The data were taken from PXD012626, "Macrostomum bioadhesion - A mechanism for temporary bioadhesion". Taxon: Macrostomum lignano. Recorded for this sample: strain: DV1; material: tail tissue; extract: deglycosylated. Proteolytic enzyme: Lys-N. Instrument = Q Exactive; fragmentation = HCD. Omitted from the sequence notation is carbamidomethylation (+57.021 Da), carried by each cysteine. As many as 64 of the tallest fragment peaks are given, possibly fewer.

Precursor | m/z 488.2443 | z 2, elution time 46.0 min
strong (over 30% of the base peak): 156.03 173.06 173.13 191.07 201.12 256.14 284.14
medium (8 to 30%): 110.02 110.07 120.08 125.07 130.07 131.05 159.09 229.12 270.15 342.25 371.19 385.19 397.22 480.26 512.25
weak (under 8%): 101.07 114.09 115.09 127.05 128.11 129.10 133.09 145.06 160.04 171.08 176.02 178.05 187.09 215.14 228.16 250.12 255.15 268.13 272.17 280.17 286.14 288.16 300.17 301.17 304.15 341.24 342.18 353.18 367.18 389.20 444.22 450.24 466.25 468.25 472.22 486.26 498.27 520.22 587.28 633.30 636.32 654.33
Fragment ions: [(159.09, "imm(W)"), (173.06, "y2-H2O"), (173.13, "a2"), (191.07, "y2"), (201.12, "b2"), (229.12, "internal-LD"), (256.14, "internal-PW-CO"), (270.15, "b3-H2O"), (272.17, "internal-WL-CO"), (284.14, "internal-PW"), (286.14, "y3-H2O"), (288.16, "b3"), (300.17, "internal-WL"), (304.15, "y3"), (367.18, "internal-TPW-H2O"), (371.19, "b4-H2O"), (385.19, "internal-TPW"), (389.20, "b4"), (397.22, "internal-PWL"), (468.25, "b5-H2O"), (472.22, "y4-H2O"), (486.26, "b5"), (498.27, "internal-TPWL"), (512.25, "internal-PWLD"), (587.28, "y5"), (654.33, "b6-H2O")]
Shortlist:
1. TVSTPWLDG [99%]
Modifications: none | Precursor mass error: +3.2 ppm | Matched intensity: 67% | Bond coverage: 6 of 8 | Neutral mass: 974.474 Da | Cleavage: one end was not made by the enzyme